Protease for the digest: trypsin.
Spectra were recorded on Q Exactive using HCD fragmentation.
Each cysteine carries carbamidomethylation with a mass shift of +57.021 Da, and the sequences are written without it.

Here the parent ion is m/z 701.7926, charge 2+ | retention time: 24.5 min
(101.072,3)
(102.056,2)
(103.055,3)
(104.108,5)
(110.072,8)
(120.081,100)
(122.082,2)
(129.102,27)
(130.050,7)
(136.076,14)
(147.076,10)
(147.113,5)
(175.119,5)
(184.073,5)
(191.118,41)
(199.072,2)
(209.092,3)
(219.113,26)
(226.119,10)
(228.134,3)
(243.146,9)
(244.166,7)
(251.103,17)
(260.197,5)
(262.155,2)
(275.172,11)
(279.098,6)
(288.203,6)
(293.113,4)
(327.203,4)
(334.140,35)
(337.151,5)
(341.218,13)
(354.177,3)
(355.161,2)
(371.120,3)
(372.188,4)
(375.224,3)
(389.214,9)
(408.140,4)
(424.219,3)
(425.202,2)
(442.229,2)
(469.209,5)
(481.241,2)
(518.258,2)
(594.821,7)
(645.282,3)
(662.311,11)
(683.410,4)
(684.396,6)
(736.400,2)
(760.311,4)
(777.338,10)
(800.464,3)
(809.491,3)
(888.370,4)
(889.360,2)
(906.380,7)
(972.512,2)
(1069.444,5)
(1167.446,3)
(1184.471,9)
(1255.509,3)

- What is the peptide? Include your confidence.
  FADYEDGSENKQ
P(correct): 99%
Competing matches: none

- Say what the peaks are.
  imm. F = 120.081, a2 = 191.118, b3 = 334.140, b2 = 219.113, internal DY-CO = 251.103, imm. Y = 136.076, y6 = 662.311, y2 = 275.172, y7 = 777.338, y1 = 147.076, internal NK = 243.146, y10 = 1184.471, y3 = 389.214, y8 = 906.380, y1-NH3 = 130.050, internal DY = 279.098, y9 = 1069.444, internal YE = 293.113, y7-NH3 = 760.311, internal DYE = 408.140, y3-NH3 = 372.188, y8-H2O = 888.370, y6-NH3 = 645.282, imm. Q = 101.072, y11 = 1255.509, y10-NH3 = 1167.446, imm. E = 102.056, y8-NH3 = 889.360, y4 = 518.258